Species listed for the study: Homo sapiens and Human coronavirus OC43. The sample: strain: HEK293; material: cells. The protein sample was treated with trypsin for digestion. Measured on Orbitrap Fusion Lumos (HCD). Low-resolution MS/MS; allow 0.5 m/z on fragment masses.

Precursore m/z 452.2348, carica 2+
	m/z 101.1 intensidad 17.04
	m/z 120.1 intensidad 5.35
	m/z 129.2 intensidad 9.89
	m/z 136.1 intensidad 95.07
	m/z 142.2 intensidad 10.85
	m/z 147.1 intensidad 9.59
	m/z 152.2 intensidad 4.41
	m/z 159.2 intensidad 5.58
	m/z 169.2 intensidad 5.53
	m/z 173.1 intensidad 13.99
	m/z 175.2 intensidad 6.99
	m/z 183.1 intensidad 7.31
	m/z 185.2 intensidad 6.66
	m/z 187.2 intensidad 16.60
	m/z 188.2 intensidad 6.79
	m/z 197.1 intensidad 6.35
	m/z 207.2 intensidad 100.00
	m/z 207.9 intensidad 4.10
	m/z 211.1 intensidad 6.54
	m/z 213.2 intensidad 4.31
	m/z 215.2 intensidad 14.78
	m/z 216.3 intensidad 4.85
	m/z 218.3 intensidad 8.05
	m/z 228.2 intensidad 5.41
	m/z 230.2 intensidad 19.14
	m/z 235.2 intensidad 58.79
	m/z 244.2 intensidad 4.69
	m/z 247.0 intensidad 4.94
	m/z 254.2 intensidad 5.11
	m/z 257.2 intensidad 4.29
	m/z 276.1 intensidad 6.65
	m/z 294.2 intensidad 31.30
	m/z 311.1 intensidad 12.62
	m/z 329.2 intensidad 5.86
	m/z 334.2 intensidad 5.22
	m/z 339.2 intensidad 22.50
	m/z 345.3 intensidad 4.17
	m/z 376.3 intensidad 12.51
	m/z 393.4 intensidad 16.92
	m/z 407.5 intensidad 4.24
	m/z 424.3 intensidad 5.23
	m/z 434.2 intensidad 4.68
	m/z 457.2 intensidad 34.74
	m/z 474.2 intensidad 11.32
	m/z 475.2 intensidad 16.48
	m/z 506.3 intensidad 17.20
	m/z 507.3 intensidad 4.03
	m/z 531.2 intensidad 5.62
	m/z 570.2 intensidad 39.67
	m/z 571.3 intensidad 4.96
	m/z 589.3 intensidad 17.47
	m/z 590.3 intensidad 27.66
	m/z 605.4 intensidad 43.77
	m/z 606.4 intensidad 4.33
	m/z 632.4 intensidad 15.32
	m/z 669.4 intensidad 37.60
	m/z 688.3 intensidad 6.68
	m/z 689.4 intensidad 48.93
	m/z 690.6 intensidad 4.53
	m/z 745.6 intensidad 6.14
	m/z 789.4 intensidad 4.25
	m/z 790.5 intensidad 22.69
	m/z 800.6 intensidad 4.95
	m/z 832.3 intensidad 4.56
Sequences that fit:
  AYVLYM[Oxidation]K: 99%
Molecular formula: C43H66N8O11S
Calculated mass: 902.4572 Da
Precursor mass error: -2.4 ppm
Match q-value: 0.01
From protein: Ubiquitin carboxyl-terminal hydrolase 8 (USP8, P40818)
Matched peaks:
* 129.2 = y1-H2O+
* 136.1 = imm Y
* 147.1 = y1+
* 207.2 = a2+
* 235.2 = b2+
* 276.1 = y2-H2O+
* 294.2 = y2+
* 334.2 = b3+
* 457.2 = y3+
* 570.2 = y4+
* 571.3 = y4+ isotope
* 669.4 = y5+